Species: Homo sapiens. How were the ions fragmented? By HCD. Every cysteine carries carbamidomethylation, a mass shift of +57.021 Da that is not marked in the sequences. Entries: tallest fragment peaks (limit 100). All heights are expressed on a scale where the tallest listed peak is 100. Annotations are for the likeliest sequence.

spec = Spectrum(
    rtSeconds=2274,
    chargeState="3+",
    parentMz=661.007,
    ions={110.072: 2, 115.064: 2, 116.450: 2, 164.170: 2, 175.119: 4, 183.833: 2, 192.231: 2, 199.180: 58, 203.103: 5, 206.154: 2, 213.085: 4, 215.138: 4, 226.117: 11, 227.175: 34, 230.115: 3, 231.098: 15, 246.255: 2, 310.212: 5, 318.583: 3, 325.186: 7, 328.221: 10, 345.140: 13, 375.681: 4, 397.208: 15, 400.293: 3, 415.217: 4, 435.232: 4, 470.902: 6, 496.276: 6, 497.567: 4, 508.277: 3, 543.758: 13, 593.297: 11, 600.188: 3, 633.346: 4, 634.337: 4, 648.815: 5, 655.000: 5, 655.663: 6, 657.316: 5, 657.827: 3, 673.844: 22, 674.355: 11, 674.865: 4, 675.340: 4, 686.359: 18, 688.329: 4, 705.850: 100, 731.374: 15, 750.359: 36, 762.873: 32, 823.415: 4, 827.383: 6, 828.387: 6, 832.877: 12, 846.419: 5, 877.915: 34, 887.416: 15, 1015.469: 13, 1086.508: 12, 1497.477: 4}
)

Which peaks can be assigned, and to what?
mz,ion
110.07,immonium H
175.12,y1
199.18,a2
203.10,internal TE-CO
213.09,internal TE-H2O
215.14,internal LT
226.12,internal PQ
227.18,b2
231.10,internal TE
310.21,b3-H2O
325.19,internal PQV
328.22,b3
345.14,internal TEN
375.68,y6 2+
435.23,y3
543.76,y9 2+
593.30,y10 2+
648.82,y11-NH3 2+
655.00,prec-H2O 3+
657.32,y11 2+
673.84,y12-CH4SO 2+
686.36,y6-CH4SO
705.85,y12 2+
750.36,y6
762.87,y13 2+
823.42,y7-CH4SO
827.38,y14 2+
877.92,y15 2+
887.42,y7
1015.47,y8
1086.51,y9

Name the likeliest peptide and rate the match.
LLTENPQVAQHPM[Oxidation]APYR
Confidence in the match: very high
Also possible: none

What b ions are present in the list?
b2 and b3.

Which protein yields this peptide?
RIB43A-like with coiled-coils protein 1 (RIBC1, Q8N443), residues 252 to 268.

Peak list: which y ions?
y1, y3, y6, y7, y8, y9, y10, y11, y12, y13, y14 and y15.